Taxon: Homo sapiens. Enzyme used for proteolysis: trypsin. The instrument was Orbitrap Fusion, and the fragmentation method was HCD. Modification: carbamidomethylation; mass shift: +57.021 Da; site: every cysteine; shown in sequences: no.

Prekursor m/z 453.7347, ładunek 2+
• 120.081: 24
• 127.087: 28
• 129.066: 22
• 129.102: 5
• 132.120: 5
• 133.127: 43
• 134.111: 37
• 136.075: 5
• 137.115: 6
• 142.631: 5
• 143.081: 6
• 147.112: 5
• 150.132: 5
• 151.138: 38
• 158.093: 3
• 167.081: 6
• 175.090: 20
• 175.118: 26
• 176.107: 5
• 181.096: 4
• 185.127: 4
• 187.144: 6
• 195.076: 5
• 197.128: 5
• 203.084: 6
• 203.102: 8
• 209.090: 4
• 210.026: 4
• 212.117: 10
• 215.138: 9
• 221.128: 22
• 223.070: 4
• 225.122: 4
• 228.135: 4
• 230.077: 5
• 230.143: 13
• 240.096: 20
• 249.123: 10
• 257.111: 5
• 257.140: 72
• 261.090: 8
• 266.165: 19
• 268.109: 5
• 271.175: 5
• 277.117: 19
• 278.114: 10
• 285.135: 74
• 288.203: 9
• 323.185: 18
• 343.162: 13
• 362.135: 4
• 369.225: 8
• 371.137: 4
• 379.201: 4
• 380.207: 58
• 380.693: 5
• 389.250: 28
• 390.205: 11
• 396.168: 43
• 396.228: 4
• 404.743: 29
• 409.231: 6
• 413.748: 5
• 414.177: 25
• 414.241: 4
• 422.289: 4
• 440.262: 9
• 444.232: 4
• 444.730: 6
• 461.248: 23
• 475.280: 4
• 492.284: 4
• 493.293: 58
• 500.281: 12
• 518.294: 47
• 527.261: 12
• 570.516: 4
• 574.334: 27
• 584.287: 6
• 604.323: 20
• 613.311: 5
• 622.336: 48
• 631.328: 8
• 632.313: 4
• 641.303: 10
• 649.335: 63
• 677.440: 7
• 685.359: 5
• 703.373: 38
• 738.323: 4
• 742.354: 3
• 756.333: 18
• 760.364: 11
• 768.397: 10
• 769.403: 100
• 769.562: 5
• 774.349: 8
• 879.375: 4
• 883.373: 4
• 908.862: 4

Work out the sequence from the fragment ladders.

The neutral mass calculated from the precursor m/z 453.7347 and charge 2+ is 905.455 Da.

y ladder (C-terminus first), start = water + proton (19.018):
y1 151.138: +132.120 = K(+4.03)
y2 266.165: +115.027 = D
y3 323.185: +57.020 = G
y4 380.207: +57.022 = G
y5 493.293: +113.086 = L/I
y6 622.336: +129.043 = E
y7 769.403: +147.067 = F
From: last y ion; to: whole peptide (MH+); difference: 137.06 = H

b ladder, starting at 1.007 for a proton, read from the N-terminus:
b2 285.135: +284.128 = a gap, perhaps F + H
b3 414.177: +129.042 = E
b4 527.261: +113.084 = L/I
b5 584.287: +57.026 = G
b6 641.303: +57.016 = G
b7 756.333: +115.030 = D
From the last b ion to the whole peptide (MH+, less water): 132.12 = K(+4.03)

Matched to HFELGGDK(+4), 905.454 Da calc. Telling L from I takes more than these masses.

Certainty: near certain
Annotation:
120.081: F immonium
133.127: y1-H2O
134.111: y1-NH3
151.138: y1
228.135: int(LGG)
230.077: int(GGD)
249.123: int(FE-CO)
257.140: a2
266.165: y2
277.117: int(FE)
285.135: b2
323.185: y3
343.162: int(LGGD)
380.207: y4
390.205: int(FEL)
396.168: b3-H2O
414.177: b3
444.730: precursor-H2O^2+
475.280: y5-H2O
493.293: y5
527.261: b4
584.287: b5
604.323: y6-H2O
613.311: a6
622.336: y6
641.303: b6
738.323: b7-H2O
756.333: b7
769.403: y7